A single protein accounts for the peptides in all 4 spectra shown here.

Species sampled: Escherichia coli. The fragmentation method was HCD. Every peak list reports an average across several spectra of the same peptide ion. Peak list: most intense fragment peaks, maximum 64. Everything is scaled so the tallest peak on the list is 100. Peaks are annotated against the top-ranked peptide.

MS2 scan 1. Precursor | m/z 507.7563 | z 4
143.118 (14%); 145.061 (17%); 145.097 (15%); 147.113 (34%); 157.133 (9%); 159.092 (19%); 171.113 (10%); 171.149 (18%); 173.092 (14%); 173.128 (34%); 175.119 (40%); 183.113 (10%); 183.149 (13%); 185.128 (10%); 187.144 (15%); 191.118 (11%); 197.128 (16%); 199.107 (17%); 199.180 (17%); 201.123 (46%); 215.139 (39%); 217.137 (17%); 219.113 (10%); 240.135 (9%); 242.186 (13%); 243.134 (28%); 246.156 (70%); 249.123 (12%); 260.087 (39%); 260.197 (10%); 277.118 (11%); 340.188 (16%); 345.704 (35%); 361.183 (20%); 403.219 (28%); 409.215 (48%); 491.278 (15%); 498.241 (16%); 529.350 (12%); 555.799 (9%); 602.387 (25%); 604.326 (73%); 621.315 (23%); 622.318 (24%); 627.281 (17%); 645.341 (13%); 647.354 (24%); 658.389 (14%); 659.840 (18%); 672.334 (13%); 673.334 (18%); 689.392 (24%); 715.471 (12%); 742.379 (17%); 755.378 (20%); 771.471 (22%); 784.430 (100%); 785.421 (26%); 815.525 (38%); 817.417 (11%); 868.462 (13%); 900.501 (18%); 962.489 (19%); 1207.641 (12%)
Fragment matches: 175.119 (y1 +R); 246.156 (y2 +A); 361.183 (y3 +N(+0.98)); 498.241 (y4 +H); 627.281 (y5 +E); 755.378 (y6 +K); 868.462 (y7 +L); 491.278 (y8++ +L); 555.799 (y9++ +E); 1207.641 (y10 +P); 604.326 (y10++); 403.219 (y10+++); 742.379 (y12++ +FE); 145.061 (b2 +SG); 260.087 (b3 +D); 659.840 (y11-H2O++); 340.188 (int. PEL)
Putative peptide: SGDLTAFEPELLKEHN(+0.98)AR
Match confidence: 0.99
Runners-up: none found

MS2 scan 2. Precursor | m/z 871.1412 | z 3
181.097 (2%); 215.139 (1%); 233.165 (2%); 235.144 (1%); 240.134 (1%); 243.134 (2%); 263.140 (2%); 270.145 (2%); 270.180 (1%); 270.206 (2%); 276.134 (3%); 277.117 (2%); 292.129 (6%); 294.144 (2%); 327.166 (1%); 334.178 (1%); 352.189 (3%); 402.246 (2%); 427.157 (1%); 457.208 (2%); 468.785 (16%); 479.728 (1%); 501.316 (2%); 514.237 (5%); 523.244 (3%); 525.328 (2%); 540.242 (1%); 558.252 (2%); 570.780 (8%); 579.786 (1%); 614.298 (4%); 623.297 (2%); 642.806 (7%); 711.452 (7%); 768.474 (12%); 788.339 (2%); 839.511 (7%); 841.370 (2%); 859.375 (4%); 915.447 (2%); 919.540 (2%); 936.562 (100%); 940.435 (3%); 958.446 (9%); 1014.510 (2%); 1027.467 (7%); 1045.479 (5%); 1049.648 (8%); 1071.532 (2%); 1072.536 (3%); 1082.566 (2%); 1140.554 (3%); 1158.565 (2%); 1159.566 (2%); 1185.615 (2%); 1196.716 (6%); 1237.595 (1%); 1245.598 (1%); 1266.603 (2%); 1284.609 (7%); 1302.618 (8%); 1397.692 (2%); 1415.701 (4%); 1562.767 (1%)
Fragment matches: 402.246 (y3 +QVR); 501.316 (y4 +V); 711.452 (y6 +PI); 768.474 (y7 +G); 839.511 (y8 +A); 936.562 (y9 +P); 468.785 (y9++); 1049.648 (y10 +I); 525.328 (y10++); 1196.716 (y11 +F); 558.252 (b7); 788.339 (b9 +TE); 859.375 (b10 +A); 958.446 (b11 +V); 1045.479 (b12 +S); 1158.565 (b13 +L); 1245.598 (b14 +S); 1302.618 (b15 +G); 1415.701 (b16 +L); 1562.767 (b17 +F); 919.540 (y9-NH3); 427.157 (b6-H2O); 540.242 (b7-H2O); 841.370 (b10-H2O); 940.435 (b11-H2O); 1027.467 (b12-H2O); 1140.554 (b13-H2O); 1284.609 (b15-H2O); 1397.692 (b16-H2O); 215.139 (int. LT); 1159.566 (b13 13C)
Putative peptide: SN(+0.98)GGGALTEAVSLSGLFIPAGPIVQVR
Match confidence: 0.99
Runners-up: none found

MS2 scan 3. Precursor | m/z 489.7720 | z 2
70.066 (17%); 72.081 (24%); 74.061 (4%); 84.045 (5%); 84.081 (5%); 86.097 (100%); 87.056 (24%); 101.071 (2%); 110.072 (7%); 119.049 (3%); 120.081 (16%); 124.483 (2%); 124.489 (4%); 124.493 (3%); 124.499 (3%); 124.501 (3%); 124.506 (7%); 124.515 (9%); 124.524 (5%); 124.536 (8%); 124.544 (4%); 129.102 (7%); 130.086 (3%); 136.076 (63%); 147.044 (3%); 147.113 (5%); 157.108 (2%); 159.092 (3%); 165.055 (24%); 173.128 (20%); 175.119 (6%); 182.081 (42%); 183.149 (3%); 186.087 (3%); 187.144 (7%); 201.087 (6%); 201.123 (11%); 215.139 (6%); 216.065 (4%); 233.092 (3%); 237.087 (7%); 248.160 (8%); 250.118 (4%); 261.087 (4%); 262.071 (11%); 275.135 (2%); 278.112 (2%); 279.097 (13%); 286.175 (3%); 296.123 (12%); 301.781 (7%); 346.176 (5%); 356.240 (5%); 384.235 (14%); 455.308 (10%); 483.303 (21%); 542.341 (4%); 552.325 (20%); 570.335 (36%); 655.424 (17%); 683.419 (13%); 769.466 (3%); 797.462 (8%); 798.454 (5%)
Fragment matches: 182.081 (y1 +Y); 296.123 (y2 +N); 384.235 (b3 +RNI); 483.303 (b4 +V); 570.335 (b5 +S); 683.419 (b6 +L); 797.462 (b7 +N); 278.112 (y2-H2O); 279.097 (y2-NH3); 552.325 (b5-H2O); 356.240 (a3); 455.308 (a4); 542.341 (a5); 655.424 (a6); 769.466 (a7); 173.128 (int. SL-CO); 201.123 (int. SL); 72.081 (imm V); 86.097 (imm L/I); 87.056 (imm N); 136.076 (imm Y); 798.454 (b7 13C)
Putative peptide: RNIVSLNY
Match confidence: 0.99
Runners-up: none found

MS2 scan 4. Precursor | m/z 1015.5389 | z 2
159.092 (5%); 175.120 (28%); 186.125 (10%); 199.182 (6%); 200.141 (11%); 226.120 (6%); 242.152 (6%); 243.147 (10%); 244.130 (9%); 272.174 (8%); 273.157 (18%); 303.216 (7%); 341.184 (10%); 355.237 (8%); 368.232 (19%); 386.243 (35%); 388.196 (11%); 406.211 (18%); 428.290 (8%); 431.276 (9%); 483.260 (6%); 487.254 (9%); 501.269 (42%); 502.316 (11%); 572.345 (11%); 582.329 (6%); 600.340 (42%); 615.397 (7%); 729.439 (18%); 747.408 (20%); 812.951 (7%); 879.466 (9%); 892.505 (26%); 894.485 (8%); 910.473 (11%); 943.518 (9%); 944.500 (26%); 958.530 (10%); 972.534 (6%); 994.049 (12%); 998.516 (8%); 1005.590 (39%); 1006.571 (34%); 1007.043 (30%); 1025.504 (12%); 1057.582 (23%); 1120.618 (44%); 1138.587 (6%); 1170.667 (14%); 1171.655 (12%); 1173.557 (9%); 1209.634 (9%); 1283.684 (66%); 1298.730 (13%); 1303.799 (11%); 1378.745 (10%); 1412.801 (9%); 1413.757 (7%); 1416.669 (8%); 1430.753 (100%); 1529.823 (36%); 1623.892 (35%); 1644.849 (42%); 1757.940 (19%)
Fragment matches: 175.120 (y1 +R); 303.216 (y2 +K); 431.276 (y3 +Q); 502.316 (y4 +A); 615.397 (y5 +L); 729.439 (y6 +N); 892.505 (y7 +Y); 1005.590 (y8 +L); 1120.618 (y9 +D); 1283.684 (y10 +Y); 1430.753 (y11 +F); 1529.823 (y12 +V); 1644.849 (y13 +D); 1757.940 (y14 +L); 879.466 (y14++); 943.518 (y15++ +K); 273.157 (b3 +SGK); 386.243 (b4 +L); 501.269 (b5 +D); 600.340 (b6 +V); 747.408 (b7 +F); 910.473 (b8 +Y); 1025.504 (b9 +D); 1138.587 (b10 +L); 368.232 (b4-H2O); 483.260 (b5-H2O); 582.329 (b6-H2O); 572.345 (a6); 186.125 (int. GK)
Putative peptide: SGKLDVFYDLYNLAQKR
Match confidence: 0.99
Runners-up: none found

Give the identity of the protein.
Tail-specific protease (prc, P23865).

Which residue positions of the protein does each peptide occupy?
SGKLDVFYDLYNLAQKR (106-122), SNGGGALTEAVSLSGLFIPAGPIVQVR (394-420), SGDLTAFEPELLKEHNAR (561-578), RNIVSLNY (602-609).

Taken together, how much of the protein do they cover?
A total of 70 of 682 residues (10%).